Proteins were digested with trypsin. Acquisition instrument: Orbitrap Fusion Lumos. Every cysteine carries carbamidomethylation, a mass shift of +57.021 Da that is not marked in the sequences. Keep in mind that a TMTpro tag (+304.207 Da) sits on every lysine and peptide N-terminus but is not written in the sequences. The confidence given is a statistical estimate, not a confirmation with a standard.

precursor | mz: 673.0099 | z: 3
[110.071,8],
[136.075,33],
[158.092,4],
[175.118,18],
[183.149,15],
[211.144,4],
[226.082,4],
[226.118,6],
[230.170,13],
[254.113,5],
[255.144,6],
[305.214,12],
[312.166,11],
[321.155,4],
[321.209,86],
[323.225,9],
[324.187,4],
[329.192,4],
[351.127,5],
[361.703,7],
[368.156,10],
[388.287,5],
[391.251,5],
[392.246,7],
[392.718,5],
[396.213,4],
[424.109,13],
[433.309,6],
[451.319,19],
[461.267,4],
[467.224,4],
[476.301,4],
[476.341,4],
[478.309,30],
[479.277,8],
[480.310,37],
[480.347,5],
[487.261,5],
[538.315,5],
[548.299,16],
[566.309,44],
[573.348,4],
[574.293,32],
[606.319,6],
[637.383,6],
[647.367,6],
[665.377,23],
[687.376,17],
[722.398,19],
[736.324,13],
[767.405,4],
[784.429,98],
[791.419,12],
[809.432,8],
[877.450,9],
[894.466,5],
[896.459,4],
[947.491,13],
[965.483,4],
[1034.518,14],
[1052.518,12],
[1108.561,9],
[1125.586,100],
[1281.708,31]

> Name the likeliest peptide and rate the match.
SSSVGSSSSYPISSAGPR
Probability correct: 99%

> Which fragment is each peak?
175.12 -> y1, 329.19 -> y3, 487.26 -> y5, 574.29 -> y6, 687.38 -> y7, 784.43 -> y8, 392.72 -> y8(2+), 947.49 -> y9, 1034.52 -> y10, 392.25 -> b1, 479.28 -> b2, 566.31 -> b3, 665.38 -> b4, 722.40 -> b5, 809.43 -> b6, 896.46 -> b7, 158.09 -> y1-NH3, 255.14 -> y2-NH3, 312.17 -> y3-NH3, 767.41 -> y8-NH3, 461.27 -> b2-H2O, 548.30 -> b3-H2O, 647.37 -> b4-H2O, 791.42 -> b6-H2O, 965.48 -> b8-H2O, 1052.52 -> b9-H2O, 538.32 -> a3, 637.38 -> a4, 183.15 -> int. PI-CO, 211.14 -> int. PI, 226.12 -> int. AGP, 136.08 -> Imm-Y, 305.21 -> cleaved tag

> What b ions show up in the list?
b1, b2, b3, b4, b5, b6 and b7.

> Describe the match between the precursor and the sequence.
Referenced to the computed m/z of 673.0101, the error is -0.3 ppm.

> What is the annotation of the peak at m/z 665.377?
The peak at m/z 665.377 is b4: the first 4 residues (SSSV), charge 1+.